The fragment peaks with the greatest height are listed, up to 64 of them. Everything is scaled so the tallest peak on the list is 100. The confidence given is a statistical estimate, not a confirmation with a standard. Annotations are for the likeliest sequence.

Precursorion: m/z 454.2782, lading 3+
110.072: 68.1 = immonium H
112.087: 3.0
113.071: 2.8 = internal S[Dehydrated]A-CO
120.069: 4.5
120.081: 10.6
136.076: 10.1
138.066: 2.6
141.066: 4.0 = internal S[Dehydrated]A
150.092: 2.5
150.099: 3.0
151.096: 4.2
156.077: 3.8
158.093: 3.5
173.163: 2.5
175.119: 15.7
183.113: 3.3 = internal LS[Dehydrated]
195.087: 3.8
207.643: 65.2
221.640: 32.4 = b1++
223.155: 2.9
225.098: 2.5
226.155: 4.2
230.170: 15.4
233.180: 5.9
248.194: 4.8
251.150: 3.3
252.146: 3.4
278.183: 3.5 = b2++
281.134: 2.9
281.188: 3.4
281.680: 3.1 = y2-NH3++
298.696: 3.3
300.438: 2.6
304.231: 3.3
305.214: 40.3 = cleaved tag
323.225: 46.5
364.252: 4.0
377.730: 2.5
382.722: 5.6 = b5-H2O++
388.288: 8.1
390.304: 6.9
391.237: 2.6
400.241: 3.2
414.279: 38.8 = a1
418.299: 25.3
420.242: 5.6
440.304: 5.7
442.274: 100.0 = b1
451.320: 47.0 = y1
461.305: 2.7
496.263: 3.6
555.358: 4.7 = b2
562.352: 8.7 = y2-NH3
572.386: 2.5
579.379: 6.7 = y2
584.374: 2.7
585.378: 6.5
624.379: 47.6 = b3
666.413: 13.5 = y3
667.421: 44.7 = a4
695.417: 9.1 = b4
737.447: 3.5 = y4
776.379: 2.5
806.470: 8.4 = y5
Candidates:
- [TMTpro]-HLS[Dehydrated]ASQK[TMTpro] (prob. 0.90)
Elemental formula: C48[13C]14H103N13[15N]4O16
Calculated mass: 1359.8120 Da
Share of listed intensity explained: 61%
Bond coverage: 6 of 6
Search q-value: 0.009
From protein: Cytochrome c oxidase subunit 4 isoform 1, mitochondrial (COX4I1, P13073)
Residues: 54-60
Taxon: Homo sapiens
Order taken from the database: none

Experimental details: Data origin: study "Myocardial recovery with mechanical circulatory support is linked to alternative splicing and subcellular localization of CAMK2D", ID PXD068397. The sample derives from Homo sapiens. Cleaved with trypsin. Mass spectrometer: Q Exactive HF-X. Peaks come from MaxQuant's processed lists, in which most multiply charged fragments are given as 1+.